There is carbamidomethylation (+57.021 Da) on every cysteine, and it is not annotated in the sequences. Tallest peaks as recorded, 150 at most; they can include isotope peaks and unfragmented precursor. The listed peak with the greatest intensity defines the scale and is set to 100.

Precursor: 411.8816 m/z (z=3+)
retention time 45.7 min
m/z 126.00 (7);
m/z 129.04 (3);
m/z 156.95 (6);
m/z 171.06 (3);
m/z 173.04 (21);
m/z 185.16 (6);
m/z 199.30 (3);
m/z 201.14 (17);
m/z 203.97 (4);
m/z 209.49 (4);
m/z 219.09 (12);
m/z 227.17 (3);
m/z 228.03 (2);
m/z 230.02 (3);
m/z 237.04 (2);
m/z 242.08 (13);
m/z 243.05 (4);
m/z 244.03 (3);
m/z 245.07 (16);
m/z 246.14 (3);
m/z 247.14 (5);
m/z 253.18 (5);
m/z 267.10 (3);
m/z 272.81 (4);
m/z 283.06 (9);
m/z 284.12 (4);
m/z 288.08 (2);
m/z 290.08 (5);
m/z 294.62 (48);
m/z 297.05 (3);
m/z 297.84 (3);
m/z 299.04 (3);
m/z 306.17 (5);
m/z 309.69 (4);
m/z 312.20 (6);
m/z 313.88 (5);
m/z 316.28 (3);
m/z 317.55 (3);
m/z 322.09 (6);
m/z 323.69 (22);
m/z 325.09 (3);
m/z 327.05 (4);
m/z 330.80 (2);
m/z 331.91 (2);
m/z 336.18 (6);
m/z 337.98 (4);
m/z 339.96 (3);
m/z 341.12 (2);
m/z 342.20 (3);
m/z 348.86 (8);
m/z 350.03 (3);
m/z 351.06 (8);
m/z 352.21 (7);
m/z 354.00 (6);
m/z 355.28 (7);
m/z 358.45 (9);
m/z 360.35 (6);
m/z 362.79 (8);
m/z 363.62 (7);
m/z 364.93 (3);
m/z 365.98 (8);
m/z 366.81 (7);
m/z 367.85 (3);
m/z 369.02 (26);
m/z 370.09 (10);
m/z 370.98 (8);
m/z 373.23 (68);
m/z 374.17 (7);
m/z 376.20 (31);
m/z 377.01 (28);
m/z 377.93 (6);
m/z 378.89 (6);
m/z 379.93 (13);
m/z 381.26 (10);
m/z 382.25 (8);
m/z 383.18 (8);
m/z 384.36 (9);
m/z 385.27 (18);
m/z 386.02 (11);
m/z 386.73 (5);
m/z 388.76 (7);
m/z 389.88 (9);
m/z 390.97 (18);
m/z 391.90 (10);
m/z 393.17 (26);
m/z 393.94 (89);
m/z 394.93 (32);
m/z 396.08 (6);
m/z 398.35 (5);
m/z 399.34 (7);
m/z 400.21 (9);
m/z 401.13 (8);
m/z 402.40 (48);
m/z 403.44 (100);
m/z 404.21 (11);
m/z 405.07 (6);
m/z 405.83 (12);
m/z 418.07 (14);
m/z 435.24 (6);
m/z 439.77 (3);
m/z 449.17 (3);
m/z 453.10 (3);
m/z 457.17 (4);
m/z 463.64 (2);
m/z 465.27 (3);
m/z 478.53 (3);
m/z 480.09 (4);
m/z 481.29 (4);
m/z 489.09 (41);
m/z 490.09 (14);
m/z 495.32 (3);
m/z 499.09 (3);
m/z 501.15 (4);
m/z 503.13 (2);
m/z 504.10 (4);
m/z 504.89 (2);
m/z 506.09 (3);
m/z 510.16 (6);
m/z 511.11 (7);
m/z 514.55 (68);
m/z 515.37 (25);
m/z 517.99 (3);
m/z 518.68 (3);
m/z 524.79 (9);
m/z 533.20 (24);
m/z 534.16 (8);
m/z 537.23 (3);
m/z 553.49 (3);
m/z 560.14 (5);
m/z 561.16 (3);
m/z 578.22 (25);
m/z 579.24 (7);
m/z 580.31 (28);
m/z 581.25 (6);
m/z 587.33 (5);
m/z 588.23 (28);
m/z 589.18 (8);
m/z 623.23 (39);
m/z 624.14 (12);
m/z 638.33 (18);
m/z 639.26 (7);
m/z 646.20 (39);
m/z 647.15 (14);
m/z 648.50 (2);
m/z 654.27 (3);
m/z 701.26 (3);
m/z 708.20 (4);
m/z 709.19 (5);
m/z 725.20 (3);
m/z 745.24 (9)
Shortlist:
- RNDFLVAQDR (99%)
Calculated monoisotopic mass: 1232.6262 Da | Error: -2.6 ppm | Backbone bonds with an ion: 6 of 9 | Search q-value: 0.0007 | Source protein: Uncharacterized protein (PIBRA_LOCUS1876, A0A9P0SYW8) | Location: 4-13 | Neutral mass: 1232.623 Da | Residues whose order the peaks leave open: R1-D3, D9-R10
Ions assigned: y2 290.08, y5²⁺ 294.62, b5²⁺ 323.69, y6²⁺ 351.06, b3-NH3 369.02, b6²⁺ 373.23, b3 386.02, y3 418.07, y4 489.09, y4 M+1 490.09, b4 533.20, b4 M+1 534.16, y5 588.23, y5 M+1 589.18, b5 646.20, b5 M+1 647.15, y6 701.26, b6 745.24

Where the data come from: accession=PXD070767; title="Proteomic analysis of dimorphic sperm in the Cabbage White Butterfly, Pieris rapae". Source organism: Pieris rapae rapae. Experimental condition: health: wild-caught adult male. Digest: trypsin. The instrument in this experiment was Orbitrap Fusion Lumos; ions were fragmented by CID. Fragment tolerance: 0.5 m/z.